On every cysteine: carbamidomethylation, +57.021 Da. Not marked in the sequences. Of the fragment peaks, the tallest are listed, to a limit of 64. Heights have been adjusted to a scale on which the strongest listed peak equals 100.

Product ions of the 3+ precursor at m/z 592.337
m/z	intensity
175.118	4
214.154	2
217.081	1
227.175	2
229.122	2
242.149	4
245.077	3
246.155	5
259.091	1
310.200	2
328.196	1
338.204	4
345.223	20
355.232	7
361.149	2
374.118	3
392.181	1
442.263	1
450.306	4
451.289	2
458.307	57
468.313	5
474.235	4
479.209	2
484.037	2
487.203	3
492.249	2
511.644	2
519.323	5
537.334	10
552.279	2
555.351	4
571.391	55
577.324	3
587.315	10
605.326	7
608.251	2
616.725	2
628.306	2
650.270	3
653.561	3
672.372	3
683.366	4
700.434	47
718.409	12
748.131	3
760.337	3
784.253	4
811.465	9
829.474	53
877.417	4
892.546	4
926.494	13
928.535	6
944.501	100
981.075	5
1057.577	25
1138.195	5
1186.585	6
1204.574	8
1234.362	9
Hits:
- QILISYLDEEILVAR | firm
Modifications: none; Elemental formula: C81H135N19O25; Explained intensity: 81%; Backbone bonds with an ion: 13 of 14; From protein: Plastid lipid-associated protein/fibrillin conserved domain-containing protein (LOC112287534, A0A2K1JYZ8); Location: 280-294; Protein's organism: Physcomitrium patens
Peak annotations: [(175.118, "y1"), (246.155, "y2"), (345.223, "y3"), (458.307, "y4"), (571.391, "y5"), (700.434, "y6"), (829.474, "y7"), (944.501, "y8"), (1057.577, "y9"), (242.149, "b2"), (355.232, "b3"), (468.313, "b4"), (555.351, "b5"), (718.409, "b6"), (328.196, "y3-NH3"), (811.465, "y7-H2O"), (926.494, "y8-H2O"), (338.204, "b3-NH3"), (450.306, "b4-H2O"), (451.289, "b4-NH3"), (537.334, "b5-H2O"), (1186.585, "b10-H2O"), (214.154, "a2"), (217.081, "int DE-CO"), (227.175, "int IL"), (245.077, "int DE"), (259.091, "int EE"), (374.118, "int DEE"), (392.181, "int YLD"), (479.209, "int SYLD"), (487.203, "int LDEE")]

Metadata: Source organism: Physcomitrium patens. Digested with trypsin. Recorded on LTQ Orbitrap Velos.